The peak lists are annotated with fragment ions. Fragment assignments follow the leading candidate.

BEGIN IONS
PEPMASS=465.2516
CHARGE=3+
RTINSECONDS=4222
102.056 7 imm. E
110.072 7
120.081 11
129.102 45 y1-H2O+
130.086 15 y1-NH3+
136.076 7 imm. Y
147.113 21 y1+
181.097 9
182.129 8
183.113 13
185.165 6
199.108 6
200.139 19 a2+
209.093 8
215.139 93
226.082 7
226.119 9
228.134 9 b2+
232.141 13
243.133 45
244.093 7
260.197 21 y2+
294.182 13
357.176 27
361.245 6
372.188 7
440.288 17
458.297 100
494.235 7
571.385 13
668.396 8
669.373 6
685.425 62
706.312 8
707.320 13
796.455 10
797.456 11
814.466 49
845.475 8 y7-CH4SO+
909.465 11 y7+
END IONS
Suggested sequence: LNKEPM(+15.99)IEYLK, 0.90
Modifications: oxidation on M6 | Molecular formula: C63H104N14O19S | Calculated mass: 1392.7323 Da | Intensity explained: 21% | Bonds covered: 4 of 10 | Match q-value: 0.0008 | From protein: Aconitate hydratase B (acnB, P56418) | Taxon: Helicobacter pylori | Measured neutral mass: 1392.733 Da
Probable second peptide in the scan: IENIPTIK [z=2] - 243.13: b2+, 357.18: b3+, 361.25: y3+, 458.30: y4+, 571.39: y5+, 685.43: y6+, 814.47: y7+

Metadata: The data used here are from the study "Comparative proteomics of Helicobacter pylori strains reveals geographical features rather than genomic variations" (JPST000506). The digest was prepared with trypsin.